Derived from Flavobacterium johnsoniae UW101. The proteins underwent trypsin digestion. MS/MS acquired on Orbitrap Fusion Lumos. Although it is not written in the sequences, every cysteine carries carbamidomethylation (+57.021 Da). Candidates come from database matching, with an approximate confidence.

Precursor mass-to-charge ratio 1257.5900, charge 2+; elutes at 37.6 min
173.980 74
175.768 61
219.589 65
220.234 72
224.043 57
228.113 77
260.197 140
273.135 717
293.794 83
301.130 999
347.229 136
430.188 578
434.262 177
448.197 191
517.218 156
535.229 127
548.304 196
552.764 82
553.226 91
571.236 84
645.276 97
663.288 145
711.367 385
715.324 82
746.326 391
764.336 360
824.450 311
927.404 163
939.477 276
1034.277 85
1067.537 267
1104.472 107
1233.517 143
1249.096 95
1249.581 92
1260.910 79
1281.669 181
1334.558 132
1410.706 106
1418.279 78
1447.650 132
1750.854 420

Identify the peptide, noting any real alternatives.
HYFSQTPNEETIQDIYNSSLK
Certainty: 99%

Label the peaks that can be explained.
260.197 is y2, 347.229 is y3, 434.262 is y4, 548.304 is y5, 711.367 is y6, 824.450 is y7, 939.477 is y8, 1067.537 is y9, 1281.669 is y11, 1410.706 is y12, 1750.854 is y15, 301.130 is b2, 448.197 is b3, 535.229 is b4, 663.288 is b5, 764.336 is b6, 1104.472 is b9, 1233.517 is b10, 1334.558 is b11, 1447.650 is b12, 430.188 is b3-H2O, 517.218 is b4-H2O, 645.276 is b5-H2O, 746.326 is b6-H2O, 715.324 is b12-H2O++, 273.135 is a2, 571.236 is internal PNEET

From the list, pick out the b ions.
b2, b3, b4, b5, b6, b9, b10, b11 and b12.

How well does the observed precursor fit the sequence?
Error -2.2 ppm vs. calculated m/z 1257.5928.

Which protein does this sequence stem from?
Candidate N-acetylglucosamine-6-phosphate deacetylase Carbohydrate esterase family 9 (Fjoh_3974, A5FCT2), residues 65 to 85.